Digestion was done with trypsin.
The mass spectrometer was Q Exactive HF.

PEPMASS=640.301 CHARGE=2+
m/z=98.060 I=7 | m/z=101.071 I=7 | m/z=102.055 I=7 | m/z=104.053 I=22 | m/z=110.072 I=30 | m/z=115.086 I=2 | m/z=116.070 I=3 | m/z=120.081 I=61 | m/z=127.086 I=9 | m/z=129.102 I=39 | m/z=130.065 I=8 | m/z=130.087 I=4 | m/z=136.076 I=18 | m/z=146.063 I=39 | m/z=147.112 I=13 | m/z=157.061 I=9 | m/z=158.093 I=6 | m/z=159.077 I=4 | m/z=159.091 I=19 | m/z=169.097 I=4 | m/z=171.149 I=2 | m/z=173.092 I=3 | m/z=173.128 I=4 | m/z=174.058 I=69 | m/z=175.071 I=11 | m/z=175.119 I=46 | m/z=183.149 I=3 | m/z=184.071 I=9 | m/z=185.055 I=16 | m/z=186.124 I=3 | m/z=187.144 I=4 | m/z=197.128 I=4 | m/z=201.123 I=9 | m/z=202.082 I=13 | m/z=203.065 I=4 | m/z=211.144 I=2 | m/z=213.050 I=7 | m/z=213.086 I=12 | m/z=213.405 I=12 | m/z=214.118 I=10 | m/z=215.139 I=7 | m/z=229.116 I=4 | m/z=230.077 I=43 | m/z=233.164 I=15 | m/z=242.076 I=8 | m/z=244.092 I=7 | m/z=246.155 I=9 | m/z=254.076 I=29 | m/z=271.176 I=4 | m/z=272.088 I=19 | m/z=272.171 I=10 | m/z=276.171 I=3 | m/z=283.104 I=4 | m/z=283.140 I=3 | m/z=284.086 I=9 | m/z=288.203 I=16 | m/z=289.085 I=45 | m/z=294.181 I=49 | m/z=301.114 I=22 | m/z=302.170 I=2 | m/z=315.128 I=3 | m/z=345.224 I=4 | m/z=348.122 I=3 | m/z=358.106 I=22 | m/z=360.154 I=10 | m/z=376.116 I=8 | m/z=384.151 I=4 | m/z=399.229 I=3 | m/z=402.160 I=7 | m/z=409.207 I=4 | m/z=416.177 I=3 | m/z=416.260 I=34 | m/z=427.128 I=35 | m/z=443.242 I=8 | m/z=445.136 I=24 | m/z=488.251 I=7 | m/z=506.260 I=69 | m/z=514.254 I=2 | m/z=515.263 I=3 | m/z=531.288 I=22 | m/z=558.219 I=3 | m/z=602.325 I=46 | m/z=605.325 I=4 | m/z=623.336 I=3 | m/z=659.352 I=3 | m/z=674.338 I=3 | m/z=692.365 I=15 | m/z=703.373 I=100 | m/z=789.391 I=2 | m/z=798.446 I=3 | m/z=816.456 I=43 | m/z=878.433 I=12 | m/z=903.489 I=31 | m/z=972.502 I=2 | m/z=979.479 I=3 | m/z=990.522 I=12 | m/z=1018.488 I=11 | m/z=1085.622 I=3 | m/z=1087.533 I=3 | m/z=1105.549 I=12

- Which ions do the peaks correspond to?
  {"immonium F": 120.081, "y1-H2O": 129.102, "y1-NH3": 130.087, "y1": 147.112, "immonium W": 159.091, "a2": 202.082, "b2-NH3": 213.050, "b2": 230.077, "y2-H2O": 276.171, "b3-H2O": 283.104, "b3-NH3": 284.086, "y2": 294.181, "b3": 301.114, "int. PDF": 360.154, "b4-H2O": 384.151, "b4": 402.160, "y3": 409.207, "y4-H2O": 488.251, "y4": 506.260, "y5": 605.325, "y6-H2O": 674.338, "y6": 692.365, "y7": 878.433, "y8": 979.479}

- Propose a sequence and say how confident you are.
  NDATWSVPDFK (confident)

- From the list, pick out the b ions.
  b2, b3 and b4.

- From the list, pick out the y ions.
  y1, y2, y3, y4, y5, y6, y7 and y8.